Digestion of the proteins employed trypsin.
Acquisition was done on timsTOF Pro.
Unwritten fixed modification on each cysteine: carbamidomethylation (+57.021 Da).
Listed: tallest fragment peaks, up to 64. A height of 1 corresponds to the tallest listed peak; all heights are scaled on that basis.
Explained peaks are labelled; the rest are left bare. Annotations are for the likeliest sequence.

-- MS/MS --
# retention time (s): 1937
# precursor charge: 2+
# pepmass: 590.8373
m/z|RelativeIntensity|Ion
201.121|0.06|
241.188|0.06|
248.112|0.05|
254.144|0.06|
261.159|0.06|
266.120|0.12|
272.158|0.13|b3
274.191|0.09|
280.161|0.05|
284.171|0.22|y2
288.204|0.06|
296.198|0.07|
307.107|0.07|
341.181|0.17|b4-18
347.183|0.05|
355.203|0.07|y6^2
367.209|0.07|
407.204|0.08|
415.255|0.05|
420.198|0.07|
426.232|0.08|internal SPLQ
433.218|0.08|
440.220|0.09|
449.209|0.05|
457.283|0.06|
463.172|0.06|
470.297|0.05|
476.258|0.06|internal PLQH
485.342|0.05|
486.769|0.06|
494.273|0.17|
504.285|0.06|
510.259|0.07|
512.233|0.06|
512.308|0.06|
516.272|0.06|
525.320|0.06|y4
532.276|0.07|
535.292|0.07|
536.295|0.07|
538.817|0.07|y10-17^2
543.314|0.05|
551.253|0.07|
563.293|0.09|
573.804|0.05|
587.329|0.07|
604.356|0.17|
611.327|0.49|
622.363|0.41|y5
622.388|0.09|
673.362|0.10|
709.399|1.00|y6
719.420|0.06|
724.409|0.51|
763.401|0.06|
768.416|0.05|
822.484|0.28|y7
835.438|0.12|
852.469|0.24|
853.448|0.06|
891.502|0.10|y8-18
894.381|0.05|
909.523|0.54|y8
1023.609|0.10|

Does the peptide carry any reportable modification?
The answer is no.

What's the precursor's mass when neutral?
It is 1179.660 Da, since (m/z − 1.00728) × 2 gives that value.

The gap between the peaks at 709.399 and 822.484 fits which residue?
Gap of 113.085 observed, consistent with residue mass 113.084 for leucine or isoleucine (L/I).

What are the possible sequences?
SALSISPLQHK, probability 99%